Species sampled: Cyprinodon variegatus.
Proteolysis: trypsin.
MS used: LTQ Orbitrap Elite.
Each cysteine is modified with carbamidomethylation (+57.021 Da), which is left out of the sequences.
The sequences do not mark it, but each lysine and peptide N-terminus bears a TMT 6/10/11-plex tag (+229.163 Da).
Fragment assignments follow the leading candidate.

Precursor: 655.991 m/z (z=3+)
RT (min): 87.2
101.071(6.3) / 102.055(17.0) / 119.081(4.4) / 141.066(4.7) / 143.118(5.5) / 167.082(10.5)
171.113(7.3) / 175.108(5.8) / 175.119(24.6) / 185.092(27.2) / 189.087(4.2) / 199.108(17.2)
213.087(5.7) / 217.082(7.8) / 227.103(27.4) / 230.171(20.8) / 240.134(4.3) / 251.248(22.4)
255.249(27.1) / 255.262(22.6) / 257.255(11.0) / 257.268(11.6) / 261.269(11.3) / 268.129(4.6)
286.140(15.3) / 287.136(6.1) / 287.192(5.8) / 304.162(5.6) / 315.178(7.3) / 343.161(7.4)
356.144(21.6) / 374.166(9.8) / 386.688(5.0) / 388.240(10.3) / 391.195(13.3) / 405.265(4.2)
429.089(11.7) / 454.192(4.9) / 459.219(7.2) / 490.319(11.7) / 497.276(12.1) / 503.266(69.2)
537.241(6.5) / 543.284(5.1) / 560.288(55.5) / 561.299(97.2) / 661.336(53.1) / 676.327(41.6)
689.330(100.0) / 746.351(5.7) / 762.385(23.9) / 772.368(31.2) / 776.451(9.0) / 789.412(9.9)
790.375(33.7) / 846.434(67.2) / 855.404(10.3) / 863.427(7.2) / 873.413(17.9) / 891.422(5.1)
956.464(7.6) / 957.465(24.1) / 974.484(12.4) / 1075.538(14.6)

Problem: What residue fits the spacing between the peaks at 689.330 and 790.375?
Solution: The peaks are 101.045 apart, matching threonine (T) with residue mass 101.048.

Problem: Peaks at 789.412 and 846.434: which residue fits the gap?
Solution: Gap: 57.022 | Match: glycine (G) | Residue mass: 57.021

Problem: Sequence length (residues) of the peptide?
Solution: Residues: 17.

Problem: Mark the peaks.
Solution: 175.119 is y1; 304.162 is y2; 391.195 is y3; 561.299 is y5; 676.327 is y6; 789.412 is y7; 846.434 is y8; 974.484 is y9; 1075.538 is y10; 287.192 is b1; 388.240 is b2; 503.266 is b3; 560.288 is b4; 689.330 is b5; 790.375 is b6; 891.422 is b7; 287.136 is y2-NH3; 374.166 is y3-NH3; 543.284 is y5-H2O; 957.465 is y9-NH3; 772.368 is b6-H2O; 873.413 is b7-H2O; 661.336 is a5; 762.385 is a6; 863.427 is a7; 143.118 is internal GL-CO; 171.113 is internal GL; 189.087 is internal TD-CO; 217.082 is internal TD; 286.140 is internal GLD; 343.161 is internal GLDG; 101.071 is immonium Q; 102.055 is immonium E; 230.171 is whole tag

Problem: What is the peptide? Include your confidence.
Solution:
#1 GTDGETTTQGLDGLSER, 99%

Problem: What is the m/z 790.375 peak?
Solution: The peak at m/z 790.375 comes from b6, that is, the first 6 residues (GTDGET), charge 1+.

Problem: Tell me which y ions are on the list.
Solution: y1, y2, y3, y5, y6, y7, y8, y9 and y10.